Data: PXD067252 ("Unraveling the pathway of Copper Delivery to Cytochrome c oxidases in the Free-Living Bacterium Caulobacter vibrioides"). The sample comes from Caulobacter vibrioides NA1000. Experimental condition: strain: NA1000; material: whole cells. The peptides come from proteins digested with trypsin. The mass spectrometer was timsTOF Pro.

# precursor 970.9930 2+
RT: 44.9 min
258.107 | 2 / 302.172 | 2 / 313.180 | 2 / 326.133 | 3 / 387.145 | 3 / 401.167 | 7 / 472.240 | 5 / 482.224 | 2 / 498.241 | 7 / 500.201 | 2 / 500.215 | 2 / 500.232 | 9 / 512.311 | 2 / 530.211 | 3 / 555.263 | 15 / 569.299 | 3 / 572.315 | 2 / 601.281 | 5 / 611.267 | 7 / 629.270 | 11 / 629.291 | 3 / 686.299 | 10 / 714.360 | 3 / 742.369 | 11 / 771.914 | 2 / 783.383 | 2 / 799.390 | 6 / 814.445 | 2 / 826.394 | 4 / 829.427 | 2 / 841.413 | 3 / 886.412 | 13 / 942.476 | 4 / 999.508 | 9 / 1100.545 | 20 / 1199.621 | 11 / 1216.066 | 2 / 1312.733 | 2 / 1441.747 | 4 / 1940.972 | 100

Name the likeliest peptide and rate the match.
1. GIDDVEIVTLSIMGGEHR: 0.99

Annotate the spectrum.
int TLS 302.172, b4 401.167, a5 472.240, b5-H2O 482.224, y4 498.241, b5 500.232, y5 555.263, a6 601.281, b6-H2O 611.267, b6 629.270, y6 686.299, b7 742.369, y7 799.390, y8 886.412, b9 942.476, y9 999.508, y10 1100.545, y11 1199.621, y13 1441.747, parent 1940.972

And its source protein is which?
Glutathione S-transferase (CCNA_02170, A0A0H3CBC9), residues 23 to 40.

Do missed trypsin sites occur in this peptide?
Count: 0.

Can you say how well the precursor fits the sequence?
The mass error is +2.1 ppm, as the calculated m/z is 970.9909.